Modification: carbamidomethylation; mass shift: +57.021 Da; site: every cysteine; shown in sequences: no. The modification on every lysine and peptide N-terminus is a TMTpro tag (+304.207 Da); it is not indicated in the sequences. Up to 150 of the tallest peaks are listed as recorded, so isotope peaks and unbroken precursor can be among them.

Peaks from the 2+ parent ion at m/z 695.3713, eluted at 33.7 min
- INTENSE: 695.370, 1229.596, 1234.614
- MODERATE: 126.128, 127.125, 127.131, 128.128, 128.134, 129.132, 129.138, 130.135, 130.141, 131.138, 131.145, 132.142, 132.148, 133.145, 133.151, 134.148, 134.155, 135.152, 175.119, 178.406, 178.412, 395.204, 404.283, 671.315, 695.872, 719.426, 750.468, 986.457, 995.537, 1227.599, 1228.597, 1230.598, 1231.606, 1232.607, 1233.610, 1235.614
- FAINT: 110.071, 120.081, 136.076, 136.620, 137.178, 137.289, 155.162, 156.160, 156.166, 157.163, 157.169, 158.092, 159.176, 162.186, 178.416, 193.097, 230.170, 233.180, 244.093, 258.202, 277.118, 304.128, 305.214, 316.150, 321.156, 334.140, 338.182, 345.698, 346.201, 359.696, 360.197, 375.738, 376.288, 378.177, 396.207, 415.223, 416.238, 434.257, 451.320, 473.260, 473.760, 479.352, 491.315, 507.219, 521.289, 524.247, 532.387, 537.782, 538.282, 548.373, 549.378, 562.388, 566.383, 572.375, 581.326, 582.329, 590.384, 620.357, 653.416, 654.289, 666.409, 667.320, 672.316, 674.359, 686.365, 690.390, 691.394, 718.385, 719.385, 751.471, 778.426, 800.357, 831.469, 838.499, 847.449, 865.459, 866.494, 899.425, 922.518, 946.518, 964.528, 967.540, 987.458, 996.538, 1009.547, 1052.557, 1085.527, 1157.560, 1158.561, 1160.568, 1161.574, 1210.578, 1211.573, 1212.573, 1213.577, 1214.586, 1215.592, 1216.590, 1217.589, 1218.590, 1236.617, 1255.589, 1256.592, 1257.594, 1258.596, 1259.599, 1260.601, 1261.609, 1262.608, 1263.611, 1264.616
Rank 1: VSVEFEGYR
Confidence: 99%
Other candidates: nothing close
Modified residues: only the fixed ones; Mass error: +1.4 ppm; Explained intensity: 54%; Cleavages seen: 8 of 8; Protein match: tRNA (guanine(27)-N(2))-dimethyltransferase (TRMT1L, Q7Z2T5); Location: 148-156; Taxon: Homo sapiens; Residues the ladder does not order: none
Explained peaks: 120.081 -> imm(F) | 126.128 -> reporter | 127.125 -> reporter | 127.131 -> reporter | 128.128 -> reporter | 128.134 -> reporter | 129.132 -> reporter | 129.138 -> reporter | 130.135 -> reporter | 130.141 -> reporter | 131.138 -> reporter | 131.145 -> reporter | 132.142 -> reporter | 132.148 -> reporter | 133.145 -> reporter | 133.151 -> reporter | 134.148 -> reporter | 134.155 -> reporter | 135.152 -> reporter | 136.076 -> imm(Y) | 158.092 -> y1-17 | 175.119 -> y1 | 305.214 -> cleaved tag | 316.150 -> SVE internal | 321.156 -> y2-17 | 334.140 -> FEG internal | 338.182 -> y2 | 376.288 -> a1 | 378.177 -> y3-17 | 395.204 -> y3 | 396.207 -> y3 isotope | 404.283 -> b1 | 491.315 -> b2 | 507.219 -> y4-17 | 524.247 -> y4 | 562.388 -> a3 | 572.375 -> b3-18 | 590.384 -> b3 | 654.289 -> y5-17 | 671.315 -> y5 | 672.316 -> y5 isotope | 686.365 -> precursor-18^2+ | 695.370 -> precursor^2+ | 695.872 -> precursor^2+ isotope | 719.426 -> b4 | 800.357 -> y6 | 838.499 -> a5 | 866.494 -> b5 | 899.425 -> y7 | 967.540 -> a6 | 986.457 -> y8 | 987.458 -> y8 isotope | 995.537 -> b6 | 996.538 -> b6 isotope | 1052.557 -> b7

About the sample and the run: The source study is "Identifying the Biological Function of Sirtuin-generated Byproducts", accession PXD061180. The sample originates from Homo sapiens. Experimental condition: strain: HCT116; material: cell lysate; extract: soluble fraction after 48-58 °C heat gradient; multiplexed treatments: water control, O-acetyl-ADP-ribose, ADP-ribose, nicotinamide, NAD, AMP (1 mM each). Protease: trypsin. Instrument and fragmentation method: Orbitrap Fusion Lumos, HCD.